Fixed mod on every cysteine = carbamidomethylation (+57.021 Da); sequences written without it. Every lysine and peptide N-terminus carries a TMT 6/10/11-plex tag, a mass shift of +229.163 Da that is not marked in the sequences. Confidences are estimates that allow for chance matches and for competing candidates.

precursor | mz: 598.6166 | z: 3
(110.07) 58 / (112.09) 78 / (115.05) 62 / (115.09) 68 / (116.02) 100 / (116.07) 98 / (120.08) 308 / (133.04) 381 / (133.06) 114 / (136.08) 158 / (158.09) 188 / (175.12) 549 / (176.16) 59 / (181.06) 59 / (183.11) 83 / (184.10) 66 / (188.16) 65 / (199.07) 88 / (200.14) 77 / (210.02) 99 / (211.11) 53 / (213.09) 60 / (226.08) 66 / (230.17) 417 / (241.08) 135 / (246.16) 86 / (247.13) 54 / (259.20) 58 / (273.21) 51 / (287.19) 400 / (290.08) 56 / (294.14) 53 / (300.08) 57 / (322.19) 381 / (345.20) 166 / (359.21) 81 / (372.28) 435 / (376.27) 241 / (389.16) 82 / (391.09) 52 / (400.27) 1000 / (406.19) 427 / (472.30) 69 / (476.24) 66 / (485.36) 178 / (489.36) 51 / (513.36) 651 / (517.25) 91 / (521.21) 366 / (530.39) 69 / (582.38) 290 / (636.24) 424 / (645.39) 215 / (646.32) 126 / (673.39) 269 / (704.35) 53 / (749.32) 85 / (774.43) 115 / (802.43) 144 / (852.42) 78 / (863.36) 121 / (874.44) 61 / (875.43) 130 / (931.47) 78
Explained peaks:
400.27	b2
513.36	b3
175.12	y1
372.28	a2
406.19	y3
636.24	y5
230.17	tag ion
287.19	b1
133.04	C(cam) immonium
521.21	y4
673.39	b4
645.39	a4
158.09	y1-NH3
485.36	a3
802.43	b5
863.36	y7
774.43	a5
246.16	y2
749.32	y6
389.16	y3-NH3
112.09	R-NH3 immonium
931.47	b6
259.20	a1
290.08	internal CE
391.09	internal DDC
Candidate: GLLCEENIDDCAR (confidence 99%)
PTMs: only the fixed ones | Theoretical neutral mass: 1792.8287 Da | Precursor error: -0.4 ppm | Intensity explained: 63% | Backbone bonds with an ion: 12 of 12 | Protein's organism: Homo sapiens | Precursor neutral mass: 1792.828 Da

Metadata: The sample was prepared from Homo sapiens. Recorded for this sample: strain: KKU-213; material: biliary tract cancer cells; extract: whole proteome. The peptides result from digestion with trypsin. The data come from Q Exactive.